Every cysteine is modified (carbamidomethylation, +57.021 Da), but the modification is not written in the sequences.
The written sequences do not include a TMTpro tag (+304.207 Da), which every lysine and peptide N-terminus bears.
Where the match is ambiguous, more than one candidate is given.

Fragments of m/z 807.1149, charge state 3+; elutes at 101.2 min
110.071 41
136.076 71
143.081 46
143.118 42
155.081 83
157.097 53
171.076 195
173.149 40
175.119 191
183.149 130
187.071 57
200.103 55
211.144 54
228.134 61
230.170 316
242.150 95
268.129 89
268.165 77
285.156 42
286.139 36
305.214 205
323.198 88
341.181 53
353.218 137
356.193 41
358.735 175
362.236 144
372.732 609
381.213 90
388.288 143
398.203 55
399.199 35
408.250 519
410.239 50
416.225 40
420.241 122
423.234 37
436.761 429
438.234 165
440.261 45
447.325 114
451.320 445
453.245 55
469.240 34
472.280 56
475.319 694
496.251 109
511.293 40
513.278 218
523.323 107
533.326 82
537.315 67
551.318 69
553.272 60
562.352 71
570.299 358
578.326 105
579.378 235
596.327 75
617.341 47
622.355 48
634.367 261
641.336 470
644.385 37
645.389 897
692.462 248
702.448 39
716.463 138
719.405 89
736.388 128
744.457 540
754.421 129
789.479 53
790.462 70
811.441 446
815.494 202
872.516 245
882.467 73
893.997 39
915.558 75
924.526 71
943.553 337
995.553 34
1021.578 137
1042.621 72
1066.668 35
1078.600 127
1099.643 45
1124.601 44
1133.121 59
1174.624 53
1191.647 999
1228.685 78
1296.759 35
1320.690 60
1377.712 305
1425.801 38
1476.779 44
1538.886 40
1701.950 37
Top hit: GLP[+15.9949]GVAGAVGEP[+15.9949]GPLGIAGPP[+15.9949]GAR
Confidence: 75%
Could also be: nothing close
Peak annotations: 143.08 -> internal P[+15.9949]G-CO, 155.08 -> internal GP, 157.10 -> internal GV, 171.08 -> internal P[+15.9949]G, 175.12 -> y1, 183.15 -> internal PL-CO, 187.07 -> internal GE, 200.10 -> y4-NH3^2, 211.14 -> internal PL, 228.13 -> internal GVA, 242.15 -> internal GIA, 268.13 -> internal P[+15.9949]GP, 268.17 -> internal GPL, 285.16 -> internal GVAG, 286.14 -> internal VGE, 305.21 -> whole tag, 341.18 -> internal P[+15.9949]GVA, 362.24 -> b1, 381.21 -> internal P[+15.9949]GPL, 398.20 -> internal P[+15.9949]GVAG, 399.20 -> y4-NH3, 416.23 -> y4, 438.23 -> internal P[+15.9949]GPLG, 447.33 -> a2, 469.24 -> internal P[+15.9949]GVAGA, 475.32 -> b2, 496.25 -> y5-NH3, 511.29 -> y11^2, 513.28 -> y5, 551.32 -> internal P[+15.9949]GPLGI, 553.27 -> y6-NH3, 570.30 -> y6, 596.33 -> y13^2, 641.34 -> y7, 645.39 -> b4, 716.46 -> a5, 744.46 -> b5, 754.42 -> y8, 811.44 -> y9, 815.49 -> b6, 872.52 -> b7, 915.56 -> a8, 924.53 -> y10, 943.55 -> b8, 1021.58 -> y11, 1042.62 -> b9, 1078.60 -> y12, 1099.64 -> b10, 1174.62 -> y13-NH3, 1191.65 -> y13, 1228.69 -> b11, 1320.69 -> y14, 1377.71 -> y15, 1476.78 -> y16

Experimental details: The biological source of the sample is Homo sapiens. Peptides were generated by digestion with trypsin. The peptide ions were fragmented by HCD; the mass spectrometer was Orbitrap Exploris 480.